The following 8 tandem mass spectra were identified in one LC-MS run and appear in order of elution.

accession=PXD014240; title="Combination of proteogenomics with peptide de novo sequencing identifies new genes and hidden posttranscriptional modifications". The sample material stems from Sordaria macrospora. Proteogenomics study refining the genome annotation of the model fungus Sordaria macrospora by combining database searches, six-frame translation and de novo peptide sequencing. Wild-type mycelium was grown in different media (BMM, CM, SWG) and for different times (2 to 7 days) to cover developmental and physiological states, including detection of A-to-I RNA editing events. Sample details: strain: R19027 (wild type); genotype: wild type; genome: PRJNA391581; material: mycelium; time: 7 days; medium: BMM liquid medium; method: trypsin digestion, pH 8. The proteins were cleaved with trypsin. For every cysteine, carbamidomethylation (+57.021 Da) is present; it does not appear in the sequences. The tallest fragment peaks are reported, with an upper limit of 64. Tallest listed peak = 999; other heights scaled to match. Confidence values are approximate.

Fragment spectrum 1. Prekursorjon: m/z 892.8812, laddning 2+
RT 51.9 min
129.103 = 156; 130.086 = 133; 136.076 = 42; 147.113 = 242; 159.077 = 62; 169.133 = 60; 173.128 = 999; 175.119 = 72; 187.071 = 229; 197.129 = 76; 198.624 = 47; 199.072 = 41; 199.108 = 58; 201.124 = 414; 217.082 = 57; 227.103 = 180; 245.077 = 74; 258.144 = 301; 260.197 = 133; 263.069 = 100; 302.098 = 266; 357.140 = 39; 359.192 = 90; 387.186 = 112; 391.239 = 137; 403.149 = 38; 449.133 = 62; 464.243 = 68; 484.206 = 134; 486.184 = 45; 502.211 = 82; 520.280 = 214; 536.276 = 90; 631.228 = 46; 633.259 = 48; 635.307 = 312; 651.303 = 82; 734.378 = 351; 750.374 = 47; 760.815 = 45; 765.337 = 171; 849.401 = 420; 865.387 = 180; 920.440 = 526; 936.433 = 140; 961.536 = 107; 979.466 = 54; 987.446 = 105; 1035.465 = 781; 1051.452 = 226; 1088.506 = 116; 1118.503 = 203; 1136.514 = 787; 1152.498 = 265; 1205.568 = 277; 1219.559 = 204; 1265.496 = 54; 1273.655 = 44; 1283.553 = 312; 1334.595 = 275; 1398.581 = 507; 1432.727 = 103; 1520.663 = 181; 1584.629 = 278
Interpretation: SLGEDM(ox)TDADVDEMIK
ID confidence: 99%
Molecular formula: C71H117N17O32S2 | Order not fixed by the main ion series: S1-L2
What each peak is:
129.103 = 156 y1-H2O+; 130.086 = 133 y1-NH3+; 136.076 = 42 ?; 147.113 = 242 y1+; 159.077 = 62 int. GE-CO; 169.133 = 60 ?; 173.128 = 999 a2+; 175.119 = 72 ?; 187.071 = 229 int. GE; 197.129 = 76 ?; 198.624 = 47 ?; 199.072 = 41 int. TD-H2O; 199.108 = 58 ?; 201.124 = 414 b2+; 217.082 = 57 int. TD; 227.103 = 180 ?; 245.077 = 74 int. ED; 258.144 = 301 b3+; 260.197 = 133 y2+; 263.069 = 100 int. DM(ox); 302.098 = 266 int. GED; 357.140 = 39 ?; 359.192 = 90 a4+; 387.186 = 112 b4+; 391.239 = 137 y3+; 403.149 = 38 int. TDAD; 449.133 = 62 int. GEDM(ox); 464.243 = 68 ?; 484.206 = 134 b5-H2O+; 486.184 = 45 ?; 502.211 = 82 b5+; 520.280 = 214 y4+; 536.276 = 90 ?; 631.228 = 46 ?; 633.259 = 48 ?; 635.307 = 312 y5+; 651.303 = 82 ?; 734.378 = 351 y6+; 750.374 = 47 ?; 760.815 = 45 ?; 765.337 = 171 ?; 849.401 = 420 y7+; 865.387 = 180 ?; 920.440 = 526 y8+; 936.433 = 140 ?; 961.536 = 107 ?; 979.466 = 54 ?; 987.446 = 105 ?; 1035.465 = 781 y9+; 1051.452 = 226 ?; 1088.506 = 116 ?; 1118.503 = 203 y10-H2O+; 1136.514 = 787 y10+; 1152.498 = 265 ?; 1205.568 = 277 ?; 1219.559 = 204 y11-CH4SO+; 1265.496 = 54 b12+; 1273.655 = 44 ?; 1283.553 = 312 y11+; 1334.595 = 275 ?; 1398.581 = 507 y12+; 1432.727 = 103 ?; 1520.663 = 181 ?; 1584.629 = 278 y14+

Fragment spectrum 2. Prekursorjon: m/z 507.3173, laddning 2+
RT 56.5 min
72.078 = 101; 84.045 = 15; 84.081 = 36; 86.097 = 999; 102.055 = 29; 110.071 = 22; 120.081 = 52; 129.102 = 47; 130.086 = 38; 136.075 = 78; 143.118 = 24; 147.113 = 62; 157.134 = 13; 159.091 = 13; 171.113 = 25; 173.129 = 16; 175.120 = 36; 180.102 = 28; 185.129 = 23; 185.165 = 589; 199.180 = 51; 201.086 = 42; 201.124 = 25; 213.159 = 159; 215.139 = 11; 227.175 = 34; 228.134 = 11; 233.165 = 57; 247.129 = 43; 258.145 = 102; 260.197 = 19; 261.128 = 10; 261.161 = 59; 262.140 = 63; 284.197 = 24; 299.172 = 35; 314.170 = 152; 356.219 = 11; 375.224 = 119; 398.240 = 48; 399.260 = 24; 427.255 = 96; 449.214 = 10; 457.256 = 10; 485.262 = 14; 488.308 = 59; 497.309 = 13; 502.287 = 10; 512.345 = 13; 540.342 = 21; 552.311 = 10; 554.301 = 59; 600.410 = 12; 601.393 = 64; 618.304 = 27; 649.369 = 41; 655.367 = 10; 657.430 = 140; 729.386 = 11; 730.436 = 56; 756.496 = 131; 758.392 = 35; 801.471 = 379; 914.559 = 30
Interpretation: VIAELILDK
ID confidence: 99%
Molecular formula: C47H84N10O14 | Order not fixed by the main ion series: none
What each peak is:
72.078 = 101 ?; 84.045 = 15 E-H2O immonium; 84.081 = 36 K-NH3 immonium; 86.097 = 999 L/I immonium; 102.055 = 29 E immonium; 110.071 = 22 ?; 120.081 = 52 ?; 129.102 = 47 y1-H2O+; 130.086 = 38 y1-NH3+; 136.075 = 78 ?; 143.118 = 24 ?; 147.113 = 62 y1+; 157.134 = 13 int. IA-CO; 159.091 = 13 ?; 171.113 = 25 ?; 173.129 = 16 ?; 175.120 = 36 ?; 180.102 = 28 ?; 185.129 = 23 int. IA; 185.165 = 589 a2+; 199.180 = 51 int. LI-CO; 201.086 = 42 int. AE; 201.124 = 25 ?; 213.159 = 159 b2+; 215.139 = 11 ?; 227.175 = 34 int. LI; 228.134 = 11 ?; 233.165 = 57 ?; 247.129 = 43 ?; 258.145 = 102 ?; 260.197 = 19 ?; 261.128 = 10 ?; 261.161 = 59 ?; 262.140 = 63 y2+; 284.197 = 24 b3+; 299.172 = 35 ?; 314.170 = 152 int. IAE; 356.219 = 11 int. ELI; 375.224 = 119 y3+; 398.240 = 48 ?; 399.260 = 24 ?; 427.255 = 96 int. IAEL; 449.214 = 10 ?; 457.256 = 10 ?; 485.262 = 14 ?; 488.308 = 59 y4+; 497.309 = 13 ?; 502.287 = 10 ?; 512.345 = 13 ?; 540.342 = 21 ?; 552.311 = 10 ?; 554.301 = 59 ?; 600.410 = 12 ?; 601.393 = 64 y5+; 618.304 = 27 ?; 649.369 = 41 ?; 655.367 = 10 ?; 657.430 = 140 ?; 729.386 = 11 ?; 730.436 = 56 y6+; 756.496 = 131 ?; 758.392 = 35 ?; 801.471 = 379 y7+; 914.559 = 30 y8+

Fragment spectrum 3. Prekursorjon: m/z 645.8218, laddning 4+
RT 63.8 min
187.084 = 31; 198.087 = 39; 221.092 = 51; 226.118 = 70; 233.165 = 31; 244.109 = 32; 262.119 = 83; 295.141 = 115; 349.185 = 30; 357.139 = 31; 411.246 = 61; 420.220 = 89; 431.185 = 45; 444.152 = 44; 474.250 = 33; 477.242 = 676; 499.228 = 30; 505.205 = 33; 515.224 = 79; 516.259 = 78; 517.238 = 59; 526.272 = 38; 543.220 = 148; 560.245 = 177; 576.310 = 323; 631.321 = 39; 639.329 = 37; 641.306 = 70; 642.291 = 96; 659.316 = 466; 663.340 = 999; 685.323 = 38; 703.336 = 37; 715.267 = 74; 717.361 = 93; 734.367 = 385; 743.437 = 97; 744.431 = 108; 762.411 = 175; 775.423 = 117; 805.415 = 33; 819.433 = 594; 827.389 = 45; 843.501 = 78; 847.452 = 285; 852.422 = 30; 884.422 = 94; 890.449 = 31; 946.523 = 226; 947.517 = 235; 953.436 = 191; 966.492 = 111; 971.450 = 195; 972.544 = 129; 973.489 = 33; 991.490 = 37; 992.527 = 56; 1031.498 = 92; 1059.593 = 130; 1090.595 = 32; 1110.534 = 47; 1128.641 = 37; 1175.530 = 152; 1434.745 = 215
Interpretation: FNNELGWNTATDSAIVLAHDVHR
ID confidence: 90%
Molecular formula: C113H170N34O36 | Order not fixed by the main ion series: F1-N2, N3-E4, L5-A14, V21-R23
What each peak is:
187.084 = 31 ?; 198.087 = 39 ?; 221.092 = 51 ?; 226.118 = 70 ?; 233.165 = 31 ?; 244.109 = 32 b2-H2O+; 262.119 = 83 b2+; 295.141 = 115 ?; 349.185 = 30 ?; 357.139 = 31 ?; 411.246 = 61 y3+; 420.220 = 89 ?; 431.185 = 45 ?; 444.152 = 44 ?; 474.250 = 33 ?; 477.242 = 676 ?; 499.228 = 30 ?; 505.205 = 33 b4+; 515.224 = 79 ?; 516.259 = 78 ?; 517.238 = 59 ?; 526.272 = 38 y4+; 543.220 = 148 ?; 560.245 = 177 ?; 576.310 = 323 ?; 631.321 = 39 ?; 639.329 = 37 ?; 641.306 = 70 parent-H2O++++; 642.291 = 96 ?; 659.316 = 466 ?; 663.340 = 999 y5+; 685.323 = 38 ?; 703.336 = 37 ?; 715.267 = 74 ?; 717.361 = 93 ?; 734.367 = 385 y6+; 743.437 = 97 ?; 744.431 = 108 ?; 762.411 = 175 ?; 775.423 = 117 ?; 805.415 = 33 ?; 819.433 = 594 ?; 827.389 = 45 ?; 843.501 = 78 ?; 847.452 = 285 y7+; 852.422 = 30 ?; 884.422 = 94 ?; 890.449 = 31 ?; 946.523 = 226 y8+; 947.517 = 235 ?; 953.436 = 191 ?; 966.492 = 111 ?; 971.450 = 195 ?; 972.544 = 129 ?; 973.489 = 33 y18-NH3++; 991.490 = 37 ?; 992.527 = 56 ?; 1031.498 = 92 ?; 1059.593 = 130 y9+; 1090.595 = 32 ?; 1110.534 = 47 ?; 1128.641 = 37 ?; 1175.530 = 152 ?; 1434.745 = 215 ?

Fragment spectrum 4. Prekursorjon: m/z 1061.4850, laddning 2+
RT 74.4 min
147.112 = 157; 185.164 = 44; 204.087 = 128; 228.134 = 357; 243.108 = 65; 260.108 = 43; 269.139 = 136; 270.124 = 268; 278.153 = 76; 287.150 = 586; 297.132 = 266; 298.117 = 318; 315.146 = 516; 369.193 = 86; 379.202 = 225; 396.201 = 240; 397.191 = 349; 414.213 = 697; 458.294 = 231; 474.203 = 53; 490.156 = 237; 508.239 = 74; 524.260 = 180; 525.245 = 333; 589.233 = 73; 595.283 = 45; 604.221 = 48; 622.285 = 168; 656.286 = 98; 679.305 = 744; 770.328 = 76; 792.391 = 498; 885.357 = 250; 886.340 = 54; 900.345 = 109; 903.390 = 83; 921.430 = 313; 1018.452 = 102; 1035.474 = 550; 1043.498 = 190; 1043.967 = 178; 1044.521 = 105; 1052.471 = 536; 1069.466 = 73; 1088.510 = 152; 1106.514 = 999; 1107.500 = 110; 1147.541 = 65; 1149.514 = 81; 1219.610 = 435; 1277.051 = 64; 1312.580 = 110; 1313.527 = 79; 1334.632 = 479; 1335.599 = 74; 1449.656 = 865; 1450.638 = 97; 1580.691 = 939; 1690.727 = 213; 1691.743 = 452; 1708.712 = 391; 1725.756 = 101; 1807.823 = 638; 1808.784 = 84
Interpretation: QWVQMDDIANELGNETMK
ID confidence: 99%
Molecular formula: C89H140N24O32S2 | Order not fixed by the main ion series: Q1-W2
What each peak is:
147.112 = 157 y1+; 185.164 = 44 ?; 204.087 = 128 ?; 228.134 = 357 int. VQ; 243.108 = 65 ?; 260.108 = 43 int. QM; 269.139 = 136 ?; 270.124 = 268 ?; 278.153 = 76 y2+; 287.150 = 586 a2+; 297.132 = 266 b2-H2O+; 298.117 = 318 b2-NH3+; 315.146 = 516 b2+; 369.193 = 86 ?; 379.202 = 225 y3+; 396.201 = 240 b3-H2O+; 397.191 = 349 b3-NH3+; 414.213 = 697 b3+; 458.294 = 231 ?; 474.203 = 53 int. VQMD; 490.156 = 237 int. QMDD; 508.239 = 74 y4+; 524.260 = 180 b4-H2O+; 525.245 = 333 b4-NH3+; 589.233 = 73 ?; 595.283 = 45 ?; 604.221 = 48 ?; 622.285 = 168 y5+; 656.286 = 98 b5-NH3+; 679.305 = 744 y6+; 770.328 = 76 b6-H2O+; 792.391 = 498 y7+; 885.357 = 250 b7-H2O+; 886.340 = 54 b7-NH3+; 900.345 = 109 ?; 903.390 = 83 ?; 921.430 = 313 y8+; 1018.452 = 102 y9-NH3+; 1035.474 = 550 y9+; 1043.498 = 190 ?; 1043.967 = 178 ?; 1044.521 = 105 ?; 1052.471 = 536 parent-H2O++; 1069.466 = 73 b9-H2O+; 1088.510 = 152 y10-H2O+; 1106.514 = 999 y10+; 1107.500 = 110 ?; 1147.541 = 65 ?; 1149.514 = 81 ?; 1219.610 = 435 y11+; 1277.051 = 64 ?; 1312.580 = 110 b11-H2O+; 1313.527 = 79 b11-NH3+; 1334.632 = 479 y12+; 1335.599 = 74 ?; 1449.656 = 865 y13+; 1450.638 = 97 ?; 1580.691 = 939 y14+; 1690.727 = 213 y15-H2O+; 1691.743 = 452 y15-NH3+; 1708.712 = 391 ?; 1725.756 = 101 b15-H2O+; 1807.823 = 638 y16+; 1808.784 = 84 ?

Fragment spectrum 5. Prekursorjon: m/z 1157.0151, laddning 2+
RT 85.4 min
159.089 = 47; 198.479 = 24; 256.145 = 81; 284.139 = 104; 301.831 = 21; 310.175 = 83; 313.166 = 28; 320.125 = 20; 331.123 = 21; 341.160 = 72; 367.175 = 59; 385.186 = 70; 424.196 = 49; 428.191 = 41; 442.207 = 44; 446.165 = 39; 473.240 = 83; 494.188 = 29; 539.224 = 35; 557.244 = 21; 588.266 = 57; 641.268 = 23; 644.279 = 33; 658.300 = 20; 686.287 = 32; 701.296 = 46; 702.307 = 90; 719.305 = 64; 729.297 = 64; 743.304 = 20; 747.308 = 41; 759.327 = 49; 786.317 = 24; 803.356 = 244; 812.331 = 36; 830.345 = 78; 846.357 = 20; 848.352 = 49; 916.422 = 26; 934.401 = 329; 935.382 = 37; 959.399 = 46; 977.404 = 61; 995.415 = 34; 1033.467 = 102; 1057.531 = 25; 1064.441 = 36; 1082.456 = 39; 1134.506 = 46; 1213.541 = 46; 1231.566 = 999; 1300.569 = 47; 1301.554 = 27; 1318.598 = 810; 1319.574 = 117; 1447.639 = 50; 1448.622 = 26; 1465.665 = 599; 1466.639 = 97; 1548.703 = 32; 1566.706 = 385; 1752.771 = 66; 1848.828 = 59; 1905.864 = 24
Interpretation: SGFDGPWTFSPTVMTNDYYK
ID confidence: 99%
Molecular formula: C107H145N23O33S | Order not fixed by the main ion series: S1-P6, Y19-K20
What each peak is:
159.089 = 47 W immonium; 198.479 = 24 ?; 256.145 = 81 int. PW-CO; 284.139 = 104 int. PW; 301.831 = 21 ?; 310.175 = 83 y2+; 313.166 = 28 ?; 320.125 = 20 int. GFD; 331.123 = 21 int. TND; 341.160 = 72 int. GPW; 367.175 = 59 int. PWT-H2O; 385.186 = 70 int. PWT; 424.196 = 49 ?; 428.191 = 41 ?; 442.207 = 44 int. GPWT; 446.165 = 39 b5-H2O+; 473.240 = 83 y3+; 494.188 = 29 int. TNDY; 539.224 = 35 ?; 557.244 = 21 ?; 588.266 = 57 y4+; 641.268 = 23 ?; 644.279 = 33 ?; 658.300 = 20 ?; 686.287 = 32 ?; 701.296 = 46 ?; 702.307 = 90 y5+; 719.305 = 64 ?; 729.297 = 64 b7-H2O+; 743.304 = 20 ?; 747.308 = 41 b7+; 759.327 = 49 ?; 786.317 = 24 ?; 803.356 = 244 y6+; 812.331 = 36 ?; 830.345 = 78 b8-H2O+; 846.357 = 20 ?; 848.352 = 49 b8+; 916.422 = 26 y15-H2O++; 934.401 = 329 y7+; 935.382 = 37 ?; 959.399 = 46 ?; 977.404 = 61 b9-H2O+; 995.415 = 34 b9+; 1033.467 = 102 y8+; 1057.531 = 25 ?; 1064.441 = 36 b10-H2O+; 1082.456 = 39 b10+; 1134.506 = 46 y9+; 1213.541 = 46 y10-H2O+; 1231.566 = 999 y10+; 1300.569 = 47 ?; 1301.554 = 27 y11-NH3+; 1318.598 = 810 y11+; 1319.574 = 117 ?; 1447.639 = 50 y12-H2O+; 1448.622 = 26 y12-NH3+; 1465.665 = 599 y12+; 1466.639 = 97 ?; 1548.703 = 32 y13-H2O+; 1566.706 = 385 y13+; 1752.771 = 66 y14+; 1848.828 = 59 ?; 1905.864 = 24 ?

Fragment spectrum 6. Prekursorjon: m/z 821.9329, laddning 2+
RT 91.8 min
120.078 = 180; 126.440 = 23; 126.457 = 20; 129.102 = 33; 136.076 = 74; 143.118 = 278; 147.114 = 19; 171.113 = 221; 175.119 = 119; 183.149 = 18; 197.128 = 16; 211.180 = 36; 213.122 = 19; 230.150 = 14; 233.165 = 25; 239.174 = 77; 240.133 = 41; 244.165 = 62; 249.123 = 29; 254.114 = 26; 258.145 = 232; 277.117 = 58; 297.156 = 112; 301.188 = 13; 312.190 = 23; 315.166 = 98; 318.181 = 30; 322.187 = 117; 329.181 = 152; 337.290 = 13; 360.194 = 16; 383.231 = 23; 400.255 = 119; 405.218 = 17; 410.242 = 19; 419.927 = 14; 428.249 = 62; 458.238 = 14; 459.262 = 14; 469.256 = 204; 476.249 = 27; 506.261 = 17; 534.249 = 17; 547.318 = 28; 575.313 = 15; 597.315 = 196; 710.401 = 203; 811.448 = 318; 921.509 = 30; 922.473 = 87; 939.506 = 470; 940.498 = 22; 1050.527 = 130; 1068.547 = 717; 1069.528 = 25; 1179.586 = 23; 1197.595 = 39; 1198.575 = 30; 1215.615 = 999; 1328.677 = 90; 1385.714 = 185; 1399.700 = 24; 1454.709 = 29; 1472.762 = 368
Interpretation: AVSGLFEQTLQFFR
ID confidence: 99%
Molecular formula: C77H115N19O21 | Order not fixed by the main ion series: A1-V2
What each peak is:
120.078 = 180 F immonium; 126.440 = 23 ?; 126.457 = 20 ?; 129.102 = 33 ?; 136.076 = 74 ?; 143.118 = 278 a2+; 147.114 = 19 ?; 171.113 = 221 b2+; 175.119 = 119 y1+; 183.149 = 18 ?; 197.128 = 16 ?; 211.180 = 36 ?; 213.122 = 19 ?; 230.150 = 14 a3+; 233.165 = 25 ?; 239.174 = 77 ?; 240.133 = 41 b3-H2O+; 244.165 = 62 ?; 249.123 = 29 int. FE-CO; 254.114 = 26 ?; 258.145 = 232 b3+; 277.117 = 58 int. FE; 297.156 = 112 b4-H2O+; 301.188 = 13 ?; 312.190 = 23 ?; 315.166 = 98 b4+; 318.181 = 30 int. GLF; 322.187 = 117 y2+; 329.181 = 152 ?; 337.290 = 13 ?; 360.194 = 16 ?; 383.231 = 23 ?; 400.255 = 119 a5+; 405.218 = 17 ?; 410.242 = 19 b5-H2O+; 419.927 = 14 ?; 428.249 = 62 b5+; 458.238 = 14 ?; 459.262 = 14 ?; 469.256 = 204 y3+; 476.249 = 27 ?; 506.261 = 17 ?; 534.249 = 17 ?; 547.318 = 28 ?; 575.313 = 15 b6+; 597.315 = 196 y4+; 710.401 = 203 y5+; 811.448 = 318 y6+; 921.509 = 30 ?; 922.473 = 87 y7-NH3+; 939.506 = 470 y7+; 940.498 = 22 ?; 1050.527 = 130 y8-H2O+; 1068.547 = 717 y8+; 1069.528 = 25 ?; 1179.586 = 23 ?; 1197.595 = 39 y9-H2O+; 1198.575 = 30 ?; 1215.615 = 999 y9+; 1328.677 = 90 ?; 1385.714 = 185 y11+; 1399.700 = 24 ?; 1454.709 = 29 ?; 1472.762 = 368 y12+

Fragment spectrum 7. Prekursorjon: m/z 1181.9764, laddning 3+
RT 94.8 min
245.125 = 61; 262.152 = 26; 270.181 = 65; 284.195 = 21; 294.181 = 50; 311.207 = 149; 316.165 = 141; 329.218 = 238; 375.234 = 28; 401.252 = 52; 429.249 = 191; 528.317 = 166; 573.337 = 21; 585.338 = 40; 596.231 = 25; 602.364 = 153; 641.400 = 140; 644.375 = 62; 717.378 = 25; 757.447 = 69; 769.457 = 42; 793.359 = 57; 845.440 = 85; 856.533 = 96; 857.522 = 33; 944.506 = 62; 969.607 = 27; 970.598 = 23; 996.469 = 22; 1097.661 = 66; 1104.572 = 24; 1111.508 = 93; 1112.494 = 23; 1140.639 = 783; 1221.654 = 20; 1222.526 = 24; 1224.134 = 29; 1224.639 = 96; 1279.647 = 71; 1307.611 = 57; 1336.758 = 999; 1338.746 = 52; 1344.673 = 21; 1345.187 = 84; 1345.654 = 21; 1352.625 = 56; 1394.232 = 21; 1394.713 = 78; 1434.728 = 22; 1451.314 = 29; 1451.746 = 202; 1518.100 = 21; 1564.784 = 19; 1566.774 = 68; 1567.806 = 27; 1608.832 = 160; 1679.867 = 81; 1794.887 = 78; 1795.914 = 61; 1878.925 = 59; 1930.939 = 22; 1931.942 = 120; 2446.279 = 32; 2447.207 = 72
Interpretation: SKLPFALVIQPYAALHDLDDPVPVVQDQVISR
ID confidence: 99%
Molecular formula: C163H259N41O47 | Order not fixed by the main ion series: S1-L3, P4-F5, P11-D17, L18-D20, P21-V22, P23-V24, Q28-V29, S31-R32
What each peak is:
245.125 = 61 y2-NH3+; 262.152 = 26 y2+; 270.181 = 65 ?; 284.195 = 21 int. ALV; 294.181 = 50 int. PVP; 311.207 = 149 b3-H2O+; 316.165 = 141 int. PFA; 329.218 = 238 b3+; 375.234 = 28 y3+; 401.252 = 52 ?; 429.249 = 191 int. LPFA; 528.317 = 166 int. PFALV; 573.337 = 21 b5+; 585.338 = 40 y5-NH3+; 596.231 = 25 ?; 602.364 = 153 y5+; 641.400 = 140 int. PFALVI; 644.375 = 62 b6+; 717.378 = 25 y6+; 757.447 = 69 b7+; 769.457 = 42 ?; 793.359 = 57 ?; 845.440 = 85 y7+; 856.533 = 96 b8+; 857.522 = 33 ?; 944.506 = 62 y8+; 969.607 = 27 b9+; 970.598 = 23 ?; 996.469 = 22 ?; 1097.661 = 66 b10+; 1104.572 = 24 b20++; 1111.508 = 93 ?; 1112.494 = 23 ?; 1140.639 = 783 y10+; 1221.654 = 20 ?; 1222.526 = 24 ?; 1224.134 = 29 y22++; 1224.639 = 96 ?; 1279.647 = 71 y23-NH3++; 1307.611 = 57 ?; 1336.758 = 999 y12+; 1338.746 = 52 ?; 1344.673 = 21 ?; 1345.187 = 84 ?; 1345.654 = 21 ?; 1352.625 = 56 ?; 1394.232 = 21 y25++; 1394.713 = 78 ?; 1434.728 = 22 ?; 1451.314 = 29 ?; 1451.746 = 202 ?; 1518.100 = 21 ?; 1564.784 = 19 ?; 1566.774 = 68 ?; 1567.806 = 27 ?; 1608.832 = 160 ?; 1679.867 = 81 y15+; 1794.887 = 78 ?; 1795.914 = 61 ?; 1878.925 = 59 ?; 1930.939 = 22 ?; 1931.942 = 120 ?; 2446.279 = 32 ?; 2447.207 = 72 ?

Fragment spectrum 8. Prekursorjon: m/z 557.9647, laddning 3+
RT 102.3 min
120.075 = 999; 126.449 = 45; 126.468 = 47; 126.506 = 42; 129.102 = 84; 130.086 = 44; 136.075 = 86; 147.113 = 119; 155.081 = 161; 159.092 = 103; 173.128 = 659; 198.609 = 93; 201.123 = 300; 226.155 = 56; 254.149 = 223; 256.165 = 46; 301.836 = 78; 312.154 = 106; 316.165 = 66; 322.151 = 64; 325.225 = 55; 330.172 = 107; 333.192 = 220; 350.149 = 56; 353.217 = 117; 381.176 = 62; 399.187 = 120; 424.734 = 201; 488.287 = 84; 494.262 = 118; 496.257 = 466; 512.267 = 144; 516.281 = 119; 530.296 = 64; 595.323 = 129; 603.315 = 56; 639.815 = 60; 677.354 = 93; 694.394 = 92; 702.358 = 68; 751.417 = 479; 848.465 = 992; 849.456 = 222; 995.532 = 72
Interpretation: SLESLFFPGVVYWK
ID confidence: 99%
Molecular formula: C84H118N16O20 | Order not fixed by the main ion series: S1-L2, S4-F6
What each peak is:
120.075 = 999 ?; 126.449 = 45 ?; 126.468 = 47 ?; 126.506 = 42 ?; 129.102 = 84 y1-H2O+; 130.086 = 44 y1-NH3+; 136.075 = 86 Y immonium; 147.113 = 119 y1+; 155.081 = 161 int. PG; 159.092 = 103 W immonium; 173.128 = 659 a2+; 198.609 = 93 ?; 201.123 = 300 b2+; 226.155 = 56 ?; 254.149 = 223 int. PGV; 256.165 = 46 int. GVV; 301.836 = 78 ?; 312.154 = 106 b3-H2O+; 316.165 = 66 y2-NH3+; 322.151 = 64 ?; 325.225 = 55 ?; 330.172 = 107 b3+; 333.192 = 220 y2+; 350.149 = 56 int. YW; 353.217 = 117 int. PGVV; 381.176 = 62 ?; 399.187 = 120 b4-H2O+; 424.734 = 201 y7++; 488.287 = 84 ?; 494.262 = 118 ?; 496.257 = 466 y3+; 512.267 = 144 b5-H2O+; 516.281 = 119 int. PGVVY; 530.296 = 64 ?; 595.323 = 129 y4+; 603.315 = 56 ?; 639.815 = 60 ?; 677.354 = 93 b6+; 694.394 = 92 y5+; 702.358 = 68 int. PGVVYW; 751.417 = 479 y6+; 848.465 = 992 y7+; 849.456 = 222 ?; 995.532 = 72 y8+